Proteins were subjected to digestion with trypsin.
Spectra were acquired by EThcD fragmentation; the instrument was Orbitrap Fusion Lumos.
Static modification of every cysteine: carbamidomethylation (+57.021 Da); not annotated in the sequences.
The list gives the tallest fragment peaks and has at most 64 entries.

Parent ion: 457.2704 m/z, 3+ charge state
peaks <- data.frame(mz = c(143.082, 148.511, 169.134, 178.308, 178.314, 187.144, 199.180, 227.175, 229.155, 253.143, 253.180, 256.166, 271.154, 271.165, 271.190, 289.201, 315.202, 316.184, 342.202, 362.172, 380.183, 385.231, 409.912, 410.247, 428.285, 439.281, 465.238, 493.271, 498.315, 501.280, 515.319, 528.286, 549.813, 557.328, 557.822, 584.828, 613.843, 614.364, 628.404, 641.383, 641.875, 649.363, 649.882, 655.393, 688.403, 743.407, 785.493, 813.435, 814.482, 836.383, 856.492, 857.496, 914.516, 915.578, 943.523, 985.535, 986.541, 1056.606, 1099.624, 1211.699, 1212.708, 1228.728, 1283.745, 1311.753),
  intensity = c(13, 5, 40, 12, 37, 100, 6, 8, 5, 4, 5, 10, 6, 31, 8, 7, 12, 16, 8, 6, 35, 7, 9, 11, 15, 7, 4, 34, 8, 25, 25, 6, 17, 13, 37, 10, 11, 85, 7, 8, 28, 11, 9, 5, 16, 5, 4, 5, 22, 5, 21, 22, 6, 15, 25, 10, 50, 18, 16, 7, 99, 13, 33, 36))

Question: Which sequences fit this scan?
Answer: AALLELWELRR
Posterior probability: 99%

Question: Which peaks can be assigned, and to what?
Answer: {"501.280": "y7(2+)", "557.822": "y8(2+)", "614.364": "y9(2+)", "409.912": "y9(3+)", "649.882": "y10(2+)", "315.202": "z2", "428.285": "z3", "557.328": "z4", "743.407": "z5", "856.492": "z6", "985.535": "z7", "493.271": "z7(2+)", "549.813": "z8(2+)", "1211.699": "z9", "641.875": "z10(2+)", "143.082": "b2", "256.166": "b3", "515.319": "c5", "628.404": "c6", "814.482": "c7", "943.523": "c8", "1056.606": "c9", "1212.708": "c10", "857.496": "z6+H", "986.541": "z7+H", "1099.624": "z8+H", "1283.745": "z10+H", "199.180": "internal-LL-CO", "227.175": "internal-LL", "410.247": "y9(3+) 13C"}